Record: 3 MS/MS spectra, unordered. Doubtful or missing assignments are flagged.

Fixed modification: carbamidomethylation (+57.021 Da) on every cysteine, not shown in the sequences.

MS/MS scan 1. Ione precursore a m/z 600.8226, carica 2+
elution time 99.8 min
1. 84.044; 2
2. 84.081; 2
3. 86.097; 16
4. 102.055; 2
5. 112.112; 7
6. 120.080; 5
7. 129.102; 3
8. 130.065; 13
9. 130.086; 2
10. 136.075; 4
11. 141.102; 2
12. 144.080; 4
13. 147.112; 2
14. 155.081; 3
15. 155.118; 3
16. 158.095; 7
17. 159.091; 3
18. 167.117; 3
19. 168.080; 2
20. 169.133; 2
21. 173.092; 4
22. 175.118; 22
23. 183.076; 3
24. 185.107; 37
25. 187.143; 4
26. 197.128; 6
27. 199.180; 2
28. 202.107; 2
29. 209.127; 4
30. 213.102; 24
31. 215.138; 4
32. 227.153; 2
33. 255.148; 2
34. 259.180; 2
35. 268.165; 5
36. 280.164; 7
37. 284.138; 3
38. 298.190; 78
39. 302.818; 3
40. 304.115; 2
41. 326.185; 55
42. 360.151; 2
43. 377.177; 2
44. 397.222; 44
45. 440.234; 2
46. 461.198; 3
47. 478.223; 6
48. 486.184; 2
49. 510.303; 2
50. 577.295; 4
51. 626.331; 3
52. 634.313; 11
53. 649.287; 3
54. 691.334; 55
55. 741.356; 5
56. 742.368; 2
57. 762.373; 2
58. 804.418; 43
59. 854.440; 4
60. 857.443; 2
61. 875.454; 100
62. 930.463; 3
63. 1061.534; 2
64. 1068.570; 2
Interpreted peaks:
175.118 y1 +R
377.177 y3 +SD
478.223 y4 +T
577.295 y5 +V
634.313 y6 +G
691.334 y7 +G
804.418 y8 +L
875.454 y9 +A
1061.534 y10 +W
326.185 b2 +[+26.0157]-IW
397.222 b3 +A
510.303 b4 +L
360.151 y3-NH3
461.198 y4-NH3
857.443 y9-H2O
112.112 a1
298.190 a2
304.115 internal-TSD
86.097 immonium L/I
159.091 immonium W
Sequence: [+26.0157]-IWALGGVTSDR, 85%

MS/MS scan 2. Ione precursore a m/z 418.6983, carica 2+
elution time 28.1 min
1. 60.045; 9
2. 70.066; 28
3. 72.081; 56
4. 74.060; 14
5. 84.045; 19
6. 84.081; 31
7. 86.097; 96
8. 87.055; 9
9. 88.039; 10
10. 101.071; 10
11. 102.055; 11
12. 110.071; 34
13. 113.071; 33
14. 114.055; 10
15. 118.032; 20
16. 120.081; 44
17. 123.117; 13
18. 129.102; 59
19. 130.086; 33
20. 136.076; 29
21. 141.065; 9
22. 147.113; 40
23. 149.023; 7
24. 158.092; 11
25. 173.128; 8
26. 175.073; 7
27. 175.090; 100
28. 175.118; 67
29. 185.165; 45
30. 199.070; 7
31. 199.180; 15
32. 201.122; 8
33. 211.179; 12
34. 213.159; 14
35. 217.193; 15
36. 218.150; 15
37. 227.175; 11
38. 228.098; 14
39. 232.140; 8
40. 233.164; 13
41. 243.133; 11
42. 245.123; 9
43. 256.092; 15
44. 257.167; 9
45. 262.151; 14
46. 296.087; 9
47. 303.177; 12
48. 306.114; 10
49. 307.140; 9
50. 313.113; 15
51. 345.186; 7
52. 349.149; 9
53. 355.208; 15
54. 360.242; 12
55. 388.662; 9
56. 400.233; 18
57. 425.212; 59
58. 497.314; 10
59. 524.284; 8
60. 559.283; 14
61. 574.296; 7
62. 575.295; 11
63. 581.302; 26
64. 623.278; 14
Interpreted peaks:
175.118 y1 +R
262.151 y2 +S
425.212 y3 +Y
524.284 y4 +V
581.302 y5 +G
141.065 b1 +[+26.0157]-N
256.092 b2 +D
313.113 b3 +G
158.092 y1-NH3
245.123 y2-NH3
296.087 b3-NH3
113.071 a1
228.098 a2
60.045 immonium S
72.081 immonium V
87.055 immonium N
88.039 immonium D
136.076 immonium Y
Sequence: [+26.0157]-NDGVYSR, 85%

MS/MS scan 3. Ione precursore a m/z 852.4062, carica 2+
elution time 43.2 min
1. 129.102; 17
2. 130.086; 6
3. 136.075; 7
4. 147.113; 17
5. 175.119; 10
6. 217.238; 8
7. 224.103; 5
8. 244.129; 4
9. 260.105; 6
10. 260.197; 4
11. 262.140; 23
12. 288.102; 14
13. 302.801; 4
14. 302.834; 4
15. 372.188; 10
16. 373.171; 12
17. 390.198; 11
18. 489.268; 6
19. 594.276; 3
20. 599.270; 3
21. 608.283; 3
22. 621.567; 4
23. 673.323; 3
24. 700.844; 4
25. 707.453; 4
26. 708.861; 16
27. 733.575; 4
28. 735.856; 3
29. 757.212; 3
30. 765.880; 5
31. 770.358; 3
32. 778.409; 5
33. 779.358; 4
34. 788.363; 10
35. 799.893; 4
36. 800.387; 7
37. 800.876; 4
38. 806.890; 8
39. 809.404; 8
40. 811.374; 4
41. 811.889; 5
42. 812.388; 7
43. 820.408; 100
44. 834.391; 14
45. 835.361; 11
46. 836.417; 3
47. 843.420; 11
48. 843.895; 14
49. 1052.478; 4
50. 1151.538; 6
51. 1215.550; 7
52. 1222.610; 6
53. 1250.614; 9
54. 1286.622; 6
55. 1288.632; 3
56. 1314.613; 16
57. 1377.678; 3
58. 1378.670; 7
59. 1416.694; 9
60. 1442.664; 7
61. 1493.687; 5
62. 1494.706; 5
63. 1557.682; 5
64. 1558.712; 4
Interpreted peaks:
147.113 y1 +K
262.140 y2 +D
390.198 y3 +Q
489.268 y4 +V
1222.610 y10
1416.694 y12 +PP
708.861 y12²⁺
765.880 y13²⁺ +N
288.102 b2 +[+42.0106]-MN
1052.478 b9
1215.550 b10 +Y
608.283 b10²⁺
1314.613 b11 +V
1442.664 b12 +Q
1557.682 b13 +D
779.358 b13²⁺
129.102 y1-H2O
130.086 y1-NH3
244.129 y2-H2O
372.188 y3-H2O
373.171 y3-NH3
599.270 b10-H2O²⁺
770.358 b13-H2O²⁺
260.105 a2
1286.622 a11
843.895 prec-NH3²⁺
136.075 immonium Y
Sequence: [+42.0106]-MNPPRPETSYVQDK, 80%

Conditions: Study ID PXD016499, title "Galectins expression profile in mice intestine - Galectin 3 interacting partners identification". Sample species: Mus musculus. Sample conditions: strain: C57BL/6; material: jejunum enterocytes. Protease for the digest: trypsin. For these spectra the fragmentation method was HCD.